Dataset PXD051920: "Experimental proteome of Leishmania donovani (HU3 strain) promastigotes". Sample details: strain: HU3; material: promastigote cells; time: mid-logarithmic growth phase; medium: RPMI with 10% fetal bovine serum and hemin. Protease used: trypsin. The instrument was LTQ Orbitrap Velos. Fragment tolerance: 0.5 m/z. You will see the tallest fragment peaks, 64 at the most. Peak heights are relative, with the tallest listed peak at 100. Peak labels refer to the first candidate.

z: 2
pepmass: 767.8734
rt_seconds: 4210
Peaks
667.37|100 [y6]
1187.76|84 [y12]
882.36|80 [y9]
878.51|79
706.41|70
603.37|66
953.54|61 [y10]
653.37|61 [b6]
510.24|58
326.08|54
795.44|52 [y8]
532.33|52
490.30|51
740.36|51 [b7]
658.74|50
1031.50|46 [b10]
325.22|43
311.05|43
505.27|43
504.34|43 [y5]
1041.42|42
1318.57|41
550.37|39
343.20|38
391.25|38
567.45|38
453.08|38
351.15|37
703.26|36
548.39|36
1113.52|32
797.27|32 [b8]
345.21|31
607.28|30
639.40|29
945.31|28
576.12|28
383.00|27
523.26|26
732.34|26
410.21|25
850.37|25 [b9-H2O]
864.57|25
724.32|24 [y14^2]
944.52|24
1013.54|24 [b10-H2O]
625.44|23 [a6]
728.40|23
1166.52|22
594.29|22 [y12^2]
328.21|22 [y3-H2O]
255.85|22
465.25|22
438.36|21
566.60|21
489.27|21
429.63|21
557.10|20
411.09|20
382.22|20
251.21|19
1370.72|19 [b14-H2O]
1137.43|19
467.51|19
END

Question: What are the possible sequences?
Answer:
  SLM[Oxidation]YAASGAYGTQAK, probability 99%

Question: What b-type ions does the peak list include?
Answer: b6, b7, b8 and b10.

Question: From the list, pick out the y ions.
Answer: y5, y6, y8, y9, y10, y12 and y14.

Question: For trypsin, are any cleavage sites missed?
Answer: Missed cleavages: none.